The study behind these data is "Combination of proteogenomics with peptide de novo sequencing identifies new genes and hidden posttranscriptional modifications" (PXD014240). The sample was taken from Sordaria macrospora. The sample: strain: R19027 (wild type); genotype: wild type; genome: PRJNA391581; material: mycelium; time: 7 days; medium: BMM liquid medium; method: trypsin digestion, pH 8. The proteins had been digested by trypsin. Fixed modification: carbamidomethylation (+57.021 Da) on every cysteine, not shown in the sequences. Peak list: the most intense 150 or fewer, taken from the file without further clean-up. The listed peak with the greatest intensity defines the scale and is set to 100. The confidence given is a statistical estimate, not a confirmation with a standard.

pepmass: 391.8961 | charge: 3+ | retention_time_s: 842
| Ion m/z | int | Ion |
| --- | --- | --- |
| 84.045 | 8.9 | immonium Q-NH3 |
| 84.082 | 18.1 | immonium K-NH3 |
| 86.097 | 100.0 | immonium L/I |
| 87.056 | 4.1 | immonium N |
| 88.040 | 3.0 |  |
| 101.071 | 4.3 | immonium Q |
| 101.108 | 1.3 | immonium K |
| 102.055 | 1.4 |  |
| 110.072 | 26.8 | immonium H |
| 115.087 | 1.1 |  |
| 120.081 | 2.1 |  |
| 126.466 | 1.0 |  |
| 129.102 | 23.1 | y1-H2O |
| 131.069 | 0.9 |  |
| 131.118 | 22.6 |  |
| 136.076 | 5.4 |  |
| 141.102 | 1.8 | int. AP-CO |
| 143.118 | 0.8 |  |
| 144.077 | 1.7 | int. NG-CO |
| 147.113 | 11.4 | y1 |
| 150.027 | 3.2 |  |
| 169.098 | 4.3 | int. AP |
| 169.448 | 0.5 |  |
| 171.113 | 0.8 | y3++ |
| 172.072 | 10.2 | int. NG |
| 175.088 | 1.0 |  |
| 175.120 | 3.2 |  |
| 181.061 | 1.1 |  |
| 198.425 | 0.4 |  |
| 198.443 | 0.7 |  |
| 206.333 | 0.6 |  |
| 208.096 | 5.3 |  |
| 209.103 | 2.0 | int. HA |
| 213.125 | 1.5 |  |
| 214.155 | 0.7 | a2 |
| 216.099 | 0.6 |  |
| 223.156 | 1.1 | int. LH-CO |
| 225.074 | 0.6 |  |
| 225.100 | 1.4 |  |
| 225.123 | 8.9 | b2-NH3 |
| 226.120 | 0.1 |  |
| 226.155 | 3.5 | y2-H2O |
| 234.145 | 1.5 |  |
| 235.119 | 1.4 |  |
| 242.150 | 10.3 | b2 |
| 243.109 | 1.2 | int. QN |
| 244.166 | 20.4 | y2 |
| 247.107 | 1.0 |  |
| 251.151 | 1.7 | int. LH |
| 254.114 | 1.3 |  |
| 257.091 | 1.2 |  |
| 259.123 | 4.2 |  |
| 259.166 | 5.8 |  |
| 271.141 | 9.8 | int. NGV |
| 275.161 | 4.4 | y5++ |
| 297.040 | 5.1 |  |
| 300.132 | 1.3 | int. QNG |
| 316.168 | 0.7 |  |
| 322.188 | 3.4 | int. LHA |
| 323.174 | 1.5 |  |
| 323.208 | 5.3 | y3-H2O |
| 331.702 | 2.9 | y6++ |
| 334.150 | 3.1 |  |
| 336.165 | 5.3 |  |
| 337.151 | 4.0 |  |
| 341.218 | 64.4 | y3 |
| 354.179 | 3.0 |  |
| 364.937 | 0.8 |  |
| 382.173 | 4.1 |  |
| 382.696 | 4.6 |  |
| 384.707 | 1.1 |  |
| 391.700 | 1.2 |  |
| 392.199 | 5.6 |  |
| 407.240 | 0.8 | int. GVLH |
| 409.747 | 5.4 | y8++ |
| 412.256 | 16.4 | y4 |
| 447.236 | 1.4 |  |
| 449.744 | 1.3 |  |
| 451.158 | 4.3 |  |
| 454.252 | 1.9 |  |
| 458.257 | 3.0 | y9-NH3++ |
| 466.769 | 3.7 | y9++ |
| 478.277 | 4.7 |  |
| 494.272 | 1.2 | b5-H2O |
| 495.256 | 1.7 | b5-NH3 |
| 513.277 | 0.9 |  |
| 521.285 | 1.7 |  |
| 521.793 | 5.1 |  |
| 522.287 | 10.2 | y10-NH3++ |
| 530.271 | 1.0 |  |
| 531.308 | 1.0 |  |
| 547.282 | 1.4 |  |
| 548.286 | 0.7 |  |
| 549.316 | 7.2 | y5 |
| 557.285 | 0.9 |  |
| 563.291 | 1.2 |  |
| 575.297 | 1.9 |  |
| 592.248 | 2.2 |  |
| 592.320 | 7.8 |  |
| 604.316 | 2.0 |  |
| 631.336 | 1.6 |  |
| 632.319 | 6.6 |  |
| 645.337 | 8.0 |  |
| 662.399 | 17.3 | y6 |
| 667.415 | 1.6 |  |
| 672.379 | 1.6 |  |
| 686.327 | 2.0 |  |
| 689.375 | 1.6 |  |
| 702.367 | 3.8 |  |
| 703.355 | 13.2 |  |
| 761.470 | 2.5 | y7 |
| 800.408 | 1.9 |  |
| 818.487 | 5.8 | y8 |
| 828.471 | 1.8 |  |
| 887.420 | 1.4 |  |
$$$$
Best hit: LQNGVLHAPPK, confident, 99%
Chemical formula: C53H88N16O14; Monoisotopic mass: 1172.6666 Da; Precursor error: -0.1 ppm; Intensity explained: 68%; Cleavages seen: 9 of 10; Taxon: Sordaria macrospora